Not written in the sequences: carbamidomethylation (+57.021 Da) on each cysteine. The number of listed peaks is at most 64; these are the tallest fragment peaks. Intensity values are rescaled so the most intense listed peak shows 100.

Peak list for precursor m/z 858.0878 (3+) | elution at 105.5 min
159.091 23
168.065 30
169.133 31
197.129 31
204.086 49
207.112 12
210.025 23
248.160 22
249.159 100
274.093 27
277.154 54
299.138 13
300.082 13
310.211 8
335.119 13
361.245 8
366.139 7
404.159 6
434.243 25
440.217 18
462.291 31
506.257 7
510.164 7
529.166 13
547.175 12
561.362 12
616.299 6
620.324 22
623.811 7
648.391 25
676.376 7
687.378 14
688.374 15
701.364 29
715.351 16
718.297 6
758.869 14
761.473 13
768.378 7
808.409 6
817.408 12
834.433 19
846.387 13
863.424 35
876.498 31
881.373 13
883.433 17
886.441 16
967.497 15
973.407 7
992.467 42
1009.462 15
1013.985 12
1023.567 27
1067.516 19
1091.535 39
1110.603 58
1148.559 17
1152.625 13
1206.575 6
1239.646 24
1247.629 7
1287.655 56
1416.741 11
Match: LYYACDKGWKPVVEGWWGMVK
ID confidence: fairly high
Mods: only the fixed ones
Theoretical neutral mass: 2571.2443 Da
Precursor mass error: -1.1 ppm
Share of listed intensity explained: 34%
Protein match: Complement factor H-like (LOC106598656, A0ABM3EHC4)
Organism: Salmo salar
Labelled peaks: {"a2": 249.16, "y11": 1287.66, "b2": 277.15, "y8": 992.47, "y9": 1091.54, "y7": 863.42, "y4": 434.24, "W immonium": 159.09, "y5": 620.32, "b3": 440.22, "y19^2": 1148.56, "int YACD": 510.16, "int CDK": 404.16}

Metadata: Material from Salmo salar was analysed. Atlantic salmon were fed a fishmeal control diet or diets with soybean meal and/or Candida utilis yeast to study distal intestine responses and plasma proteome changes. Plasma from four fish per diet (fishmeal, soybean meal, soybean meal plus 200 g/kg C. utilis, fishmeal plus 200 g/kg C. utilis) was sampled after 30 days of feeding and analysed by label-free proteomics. Experimental condition: material: blood plasma. Protein digestion was performed with trypsin. Recorded on Q Exactive.